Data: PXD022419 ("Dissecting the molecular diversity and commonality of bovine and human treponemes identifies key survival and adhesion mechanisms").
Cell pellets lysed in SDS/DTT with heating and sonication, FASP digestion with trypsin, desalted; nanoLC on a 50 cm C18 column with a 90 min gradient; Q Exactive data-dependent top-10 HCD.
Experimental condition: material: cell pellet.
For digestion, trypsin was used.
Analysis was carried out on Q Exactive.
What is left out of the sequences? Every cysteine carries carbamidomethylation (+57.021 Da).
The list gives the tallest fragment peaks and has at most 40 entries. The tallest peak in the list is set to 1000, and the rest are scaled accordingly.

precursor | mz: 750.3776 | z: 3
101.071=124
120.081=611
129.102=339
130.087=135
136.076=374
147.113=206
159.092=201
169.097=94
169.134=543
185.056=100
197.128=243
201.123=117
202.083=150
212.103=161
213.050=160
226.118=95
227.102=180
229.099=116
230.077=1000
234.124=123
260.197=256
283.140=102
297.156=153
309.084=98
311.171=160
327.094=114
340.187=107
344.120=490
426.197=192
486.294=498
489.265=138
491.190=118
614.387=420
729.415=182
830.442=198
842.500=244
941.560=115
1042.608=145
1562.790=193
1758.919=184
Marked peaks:
- 120.081: F immonium
- 129.102: y1-H2O
- 130.087: y1-NH3
- 147.113: y1
- 169.134: internal PV-CO
- 197.128: internal PV
- 201.123: internal TV
- 202.083: a2
- 213.050: b2-NH3
- 227.102: internal PE
- 230.077: b2
- 260.197: y2
- 311.171: internal PVN
- 327.094: b3-NH3
- 340.187: internal PEI
- 344.120: b3
- 426.197: internal PVND
- 486.294: y4
- 491.190: b4
- 614.387: y5
- 729.415: y6
- 842.500: y7
- 941.560: y8
- 1042.608: y9
- 1562.790: y14
- 1758.919: y16
Ranking: {"NDNFPVNDSGFTVIDKPEIK": 0.99}
Theoretical neutral mass: 2248.1012 Da; Share of listed intensity explained: 77%; Bond coverage: 12 of 19; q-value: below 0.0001; Neutral mass: 2248.111 Da